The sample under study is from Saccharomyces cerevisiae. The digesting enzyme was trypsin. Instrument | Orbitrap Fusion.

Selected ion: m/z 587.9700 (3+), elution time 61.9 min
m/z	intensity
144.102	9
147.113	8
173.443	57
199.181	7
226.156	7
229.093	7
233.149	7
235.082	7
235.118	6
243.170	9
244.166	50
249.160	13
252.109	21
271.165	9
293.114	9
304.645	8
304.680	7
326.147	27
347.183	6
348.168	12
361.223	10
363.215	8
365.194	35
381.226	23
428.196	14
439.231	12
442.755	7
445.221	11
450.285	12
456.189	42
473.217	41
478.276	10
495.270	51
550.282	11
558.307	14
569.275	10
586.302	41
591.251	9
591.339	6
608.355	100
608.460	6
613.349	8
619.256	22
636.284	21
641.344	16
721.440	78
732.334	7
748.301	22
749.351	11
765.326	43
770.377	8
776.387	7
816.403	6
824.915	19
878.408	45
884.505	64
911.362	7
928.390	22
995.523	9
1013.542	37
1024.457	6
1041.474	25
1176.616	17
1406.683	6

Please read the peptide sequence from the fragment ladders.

The precursor m/z of 587.9700 at charge 3+ translates to a neutral mass of 1760.888 Da.

Series: y; read from: C-terminus; start: water plus a proton (19.018):
y1 147.113: +128.095 = K
y2 244.166: +97.053 = P
y3 381.226: +137.060 = H
y4 495.270: +114.044 = N
y5 608.355: +113.085 = L/I
y6 721.440: +113.085 = L/I
y7 884.505: +163.065 = Y
y8 1013.542: +129.037 = E
y9 1176.616: +163.074 = Y
Delta mass, final y ion to intact peptide (MH+): 585.28 = residues not identified by this step

b series (read from the N-terminus; start 1.007, a proton):
b ion 439.231: +438.224 = residues not identified by this step
b ion 586.302: +147.071 = F
b ion 878.408: +292.106 = a gap that may be E + Y (this step gives no order)
b ion 1041.474: +163.066 = Y

These steps get as far as [438.224 Da]FYEYLLNHPK, leaving the gaps open. I and L are not distinguished.

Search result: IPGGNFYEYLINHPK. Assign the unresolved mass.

- IPGGN: calculated 438.223, observed 438.224
The peptide's calculated mass is 1760.889 Da.

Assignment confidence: 0.99
What each peak is: 147.113 = y1; 226.156 = y2-H2O; 229.093 = GGN internal; 235.118 = HP internal; 244.166 = y2; 252.109 = NH internal; 293.114 = YE internal; 304.680 = y5^2+; 326.147 = PGGN internal; 361.223 = y6^2+; 363.215 = y3-H2O; 365.194 = INH internal; 381.226 = y3; 439.231 = b5; 442.755 = y7^2+; 473.217 = PGGNF internal; 478.276 = LINH internal; 495.270 = y4; 550.282 = y14^3+; 558.307 = a6; 569.275 = b6-NH3; 586.302 = b6; 608.355 = y5; 636.284 = PGGNFY internal; 721.440 = y6; 732.334 = b7-NH3; 776.387 = y13^2+; 816.403 = y14-NH3^2+; 824.915 = y14^2+; 878.408 = b8; 884.505 = y7; 1013.542 = y8; 1024.457 = b9-NH3; 1041.474 = b9; 1176.616 = y9